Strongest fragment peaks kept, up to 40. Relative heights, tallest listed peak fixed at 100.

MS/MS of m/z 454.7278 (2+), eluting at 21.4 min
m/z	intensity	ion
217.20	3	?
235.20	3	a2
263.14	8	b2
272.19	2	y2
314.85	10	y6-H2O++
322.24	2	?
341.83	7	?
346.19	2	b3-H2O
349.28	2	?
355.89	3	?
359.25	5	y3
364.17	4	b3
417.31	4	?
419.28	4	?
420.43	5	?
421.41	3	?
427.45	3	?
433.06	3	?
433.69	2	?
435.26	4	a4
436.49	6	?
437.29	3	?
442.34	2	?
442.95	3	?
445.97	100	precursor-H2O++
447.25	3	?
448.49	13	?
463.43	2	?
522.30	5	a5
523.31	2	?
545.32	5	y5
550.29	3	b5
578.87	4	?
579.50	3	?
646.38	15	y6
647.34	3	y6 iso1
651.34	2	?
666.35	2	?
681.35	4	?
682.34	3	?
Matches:
1. FDTVSSPR	99%
Mods: none
Formula: C39H61N11O14
Theoretical neutral mass: 907.4399 Da
Share of listed intensity explained: 64%
Cleavages seen: 4 of 7
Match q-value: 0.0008
Protein's organism: Homo sapiens
Termini: one end was not made by the enzyme
Order taken from the database: F1-D2, V4-S5, P7-R8

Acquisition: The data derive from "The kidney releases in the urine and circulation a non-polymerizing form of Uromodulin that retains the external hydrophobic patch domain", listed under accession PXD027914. Sample: Homo sapiens. Immunoprecipitation with anti-THP+EHP antibody; urea denaturation, TCEP reduction, chloroacetamide alkylation, PNGase F deglycosylation, trypsin/LysC or chymotrypsin digestion, C18 cleanup; Orbitrap Fusion Lumos (CID or EThcD) or Exploris 480 with FAIMS. Recorded for this sample: method: Orbitrap Fusion Lumos, trypsin digest, CID. Enzymatic digestion was performed using trypsin. Fragmentation: CID. MS2 resolution: low (0.5 m/z tolerance).